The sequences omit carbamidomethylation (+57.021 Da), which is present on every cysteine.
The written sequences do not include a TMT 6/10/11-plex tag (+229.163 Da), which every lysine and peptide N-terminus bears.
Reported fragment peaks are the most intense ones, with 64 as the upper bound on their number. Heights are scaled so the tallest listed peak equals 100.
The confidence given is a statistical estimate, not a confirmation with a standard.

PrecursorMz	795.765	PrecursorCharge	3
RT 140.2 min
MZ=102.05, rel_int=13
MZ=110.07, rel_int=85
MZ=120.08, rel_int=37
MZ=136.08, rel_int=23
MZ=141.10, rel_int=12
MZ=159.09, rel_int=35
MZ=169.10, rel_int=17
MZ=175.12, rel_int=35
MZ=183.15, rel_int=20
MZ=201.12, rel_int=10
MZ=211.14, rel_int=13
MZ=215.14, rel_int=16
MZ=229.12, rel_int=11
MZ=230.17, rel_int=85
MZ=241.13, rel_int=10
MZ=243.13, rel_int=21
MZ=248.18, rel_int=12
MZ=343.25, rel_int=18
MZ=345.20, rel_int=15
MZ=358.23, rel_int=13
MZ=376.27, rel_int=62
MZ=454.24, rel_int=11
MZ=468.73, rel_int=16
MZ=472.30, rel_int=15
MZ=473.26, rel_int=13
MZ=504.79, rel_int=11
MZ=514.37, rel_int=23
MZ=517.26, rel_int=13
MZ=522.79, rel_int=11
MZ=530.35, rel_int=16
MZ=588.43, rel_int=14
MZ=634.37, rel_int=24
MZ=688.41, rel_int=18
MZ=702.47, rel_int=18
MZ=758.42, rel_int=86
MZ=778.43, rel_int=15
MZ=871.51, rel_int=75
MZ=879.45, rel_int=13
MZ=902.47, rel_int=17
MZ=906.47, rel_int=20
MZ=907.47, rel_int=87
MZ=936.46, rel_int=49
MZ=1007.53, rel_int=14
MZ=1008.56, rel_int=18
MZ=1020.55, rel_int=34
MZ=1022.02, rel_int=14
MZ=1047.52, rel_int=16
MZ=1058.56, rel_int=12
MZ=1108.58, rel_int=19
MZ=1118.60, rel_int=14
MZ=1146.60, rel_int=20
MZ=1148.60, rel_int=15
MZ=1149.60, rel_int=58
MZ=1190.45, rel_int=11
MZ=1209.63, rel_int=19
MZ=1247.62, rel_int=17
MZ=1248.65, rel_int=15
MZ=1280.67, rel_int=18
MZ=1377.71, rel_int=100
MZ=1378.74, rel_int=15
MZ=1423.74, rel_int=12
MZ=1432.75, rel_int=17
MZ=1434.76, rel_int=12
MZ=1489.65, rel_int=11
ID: IEASQLHPATTAFCDLLLR
Confidence in the match: 99%
Mods: only the fixed ones | Calculated mass: 2384.2725 Da | Share of listed intensity explained: 51% | Organism: Felis catus | Observed mass: 2384.273 Da | Residues whose order the peaks leave open: A3-Q5, A12-D15
Fragment matches:
102.05	imm E
110.07	imm H
120.08	imm F
141.10	PA-CO internal
169.10	PA internal
175.12	y1
201.12	DL-CO internal
229.12	DL internal
230.17	whole tag
343.25	b1
472.30	b2
504.79	b7++
514.37	y4
758.42	b5
871.51	b6
936.46	b15++
1007.53	y8
1008.56	b7
1022.02	y18++
1108.58	y9
1209.63	y10
1280.67	y11
1377.71	y12
1378.74	b11
1432.75	b12-NH3

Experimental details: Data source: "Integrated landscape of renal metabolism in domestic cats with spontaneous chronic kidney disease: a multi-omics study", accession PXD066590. This sample is of Felis catus origin. Sample details: material: kidney cortex. Digestion was done with trypsin. Acquisition instrument: Orbitrap Fusion Lumos.